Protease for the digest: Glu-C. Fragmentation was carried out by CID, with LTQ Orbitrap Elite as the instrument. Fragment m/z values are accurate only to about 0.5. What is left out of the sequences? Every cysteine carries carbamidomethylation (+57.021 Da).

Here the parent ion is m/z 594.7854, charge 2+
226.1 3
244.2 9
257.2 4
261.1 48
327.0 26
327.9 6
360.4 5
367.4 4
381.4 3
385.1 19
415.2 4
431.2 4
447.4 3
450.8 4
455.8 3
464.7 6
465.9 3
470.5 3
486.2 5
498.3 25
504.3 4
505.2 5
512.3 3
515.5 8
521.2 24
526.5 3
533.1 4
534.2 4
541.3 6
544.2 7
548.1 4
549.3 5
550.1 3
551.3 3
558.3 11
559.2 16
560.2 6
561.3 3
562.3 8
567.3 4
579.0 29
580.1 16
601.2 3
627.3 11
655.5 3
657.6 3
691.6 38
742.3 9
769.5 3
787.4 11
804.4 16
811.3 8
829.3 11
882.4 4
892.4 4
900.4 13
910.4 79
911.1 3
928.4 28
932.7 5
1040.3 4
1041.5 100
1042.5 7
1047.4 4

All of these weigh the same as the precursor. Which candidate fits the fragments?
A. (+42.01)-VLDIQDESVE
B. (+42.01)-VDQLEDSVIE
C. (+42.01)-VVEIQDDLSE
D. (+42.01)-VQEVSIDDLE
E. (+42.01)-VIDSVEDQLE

The answer is B. The matched b and y ions number 2 for A, 16 for B, 2 for C, 6 for D and 5 for E.

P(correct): 99%
Annotated peaks: 261.1 (y2); 562.3 (y5); 804.4 (y7); 1047.4 (y9); 257.2 (b2); 385.1 (b3); 498.3 (b4); 627.3 (b5); 742.3 (b6); 829.3 (b7); 928.4 (b8); 1041.5 (b9); 544.2 (y5-H2O); 811.3 (b7-H2O); 910.4 (b8-H2O); 900.4 (a8); 1042.5 (b9 iso1)